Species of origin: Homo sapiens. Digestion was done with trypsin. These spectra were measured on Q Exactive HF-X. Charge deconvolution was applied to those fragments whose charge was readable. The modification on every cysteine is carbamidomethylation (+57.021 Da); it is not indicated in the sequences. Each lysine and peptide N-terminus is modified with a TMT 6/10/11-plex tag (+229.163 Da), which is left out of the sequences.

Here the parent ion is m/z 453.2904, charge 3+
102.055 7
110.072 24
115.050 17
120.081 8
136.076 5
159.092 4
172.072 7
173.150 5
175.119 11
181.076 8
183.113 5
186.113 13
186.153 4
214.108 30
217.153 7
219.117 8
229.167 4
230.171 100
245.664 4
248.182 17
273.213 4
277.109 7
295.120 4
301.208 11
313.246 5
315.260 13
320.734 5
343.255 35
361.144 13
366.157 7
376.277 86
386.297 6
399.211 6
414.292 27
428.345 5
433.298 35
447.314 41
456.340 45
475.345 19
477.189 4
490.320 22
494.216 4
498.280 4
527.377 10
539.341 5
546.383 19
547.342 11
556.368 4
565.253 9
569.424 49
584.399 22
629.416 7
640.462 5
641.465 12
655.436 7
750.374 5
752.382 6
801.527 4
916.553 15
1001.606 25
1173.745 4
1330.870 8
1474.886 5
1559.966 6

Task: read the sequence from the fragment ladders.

The precursor sits at m/z 453.2904 with charge 3+, so the neutral mass is 1356.849 Da.

y series read C-terminus first; origin at water plus a proton (19.018):
y1 376.277: +357.259 = K(+229.16)
y2 433.298: +57.021 = G
y3 490.320: +57.022 = G
y4 547.342: +57.022 = G
Gap between the last y ion and the whole peptide (MH+): 810.51 = a gap, left open

b series, N-terminal end first, starting from the mass of a proton (1.007):
b1 343.255: +342.248 = L/I with the terminal +229.16
b2 456.340: +113.085 = L/I
b3 569.424: +113.084 = L/I
b4 640.462: +71.038 = A

b 640.462 plus y 547.342 differs from the neutral mass plus two protons by 171.06 = a gap that fits G + N (order open)

What the steps support is LLLA[171.06 Da]GGGK; they leave the rest open. Leu and Ile weigh the same, so both are written L.

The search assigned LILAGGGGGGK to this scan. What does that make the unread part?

GGG accounts for the 171.06 gap (calc. 171.064).
Whole peptide: calculated 1356.849 Da, measured 1356.849.

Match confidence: confident
Labelled peaks: 172.072 [int GGG], 217.153 [y2²⁺], 230.171 [cleaved tag], 245.664 [y3²⁺], 315.260 [a1], 343.255 [b1], 376.277 [y1], 428.345 [a2], 433.298 [y2], 456.340 [b2], 490.320 [y3], 547.342 [y4], 569.424 [b3], 640.462 [b4]